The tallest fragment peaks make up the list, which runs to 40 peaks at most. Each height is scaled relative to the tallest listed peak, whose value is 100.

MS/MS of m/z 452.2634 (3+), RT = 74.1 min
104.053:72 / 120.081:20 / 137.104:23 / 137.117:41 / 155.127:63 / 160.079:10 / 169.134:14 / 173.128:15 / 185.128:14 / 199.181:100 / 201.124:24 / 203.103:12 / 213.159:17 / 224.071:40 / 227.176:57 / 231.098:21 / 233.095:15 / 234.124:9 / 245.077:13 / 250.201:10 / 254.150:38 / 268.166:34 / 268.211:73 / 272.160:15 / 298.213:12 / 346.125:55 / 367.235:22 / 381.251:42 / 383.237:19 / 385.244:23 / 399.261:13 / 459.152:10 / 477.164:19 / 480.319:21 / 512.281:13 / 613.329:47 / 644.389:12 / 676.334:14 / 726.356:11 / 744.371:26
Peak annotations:
mz,ion
199.181,a2
268.211,y2
104.053,imm M
155.127,y1
227.176,b2
346.125,internal-TED
613.329,y5
381.251,b4-H2O
137.117,y1-H2O
254.150,internal-ATV-H2O
744.371,y6
201.124,internal-TV
385.244,internal-IATV
480.319,b5-H2O
231.098,internal-TE
383.237,y3
477.164,internal-MTED
213.159,internal-VL
233.095,internal-MT
173.128,internal-TV-CO
272.160,internal-ATV
185.128,internal-IA
245.077,internal-ED
399.261,b4
512.281,y4
203.103,internal-TE-CO
298.213,b3
726.356,y6-H2O
250.201,y2-H2O
Peptide: IIATVLMTEDIK[+8.0142], 0.99
Modifications: a heavy SILAC label on K12
Elemental formula: C54[13C]6H107N11[15N]2O19S
Precursor mass error: +1.1 ppm
Explained intensity: 81%
Bond coverage: 9 of 11
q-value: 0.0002
Order not fixed by the main ion series: V5-L6

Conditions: The sample comes from Homo sapiens. Conditions of this sample: strain: HEK293; material: cells; extract: streptavidin pulldown; silac mix: light naive cells vs heavy SBP-tagged eIF4A1-expressing cells. Enzyme: trypsin. Source instrument: Q Exactive.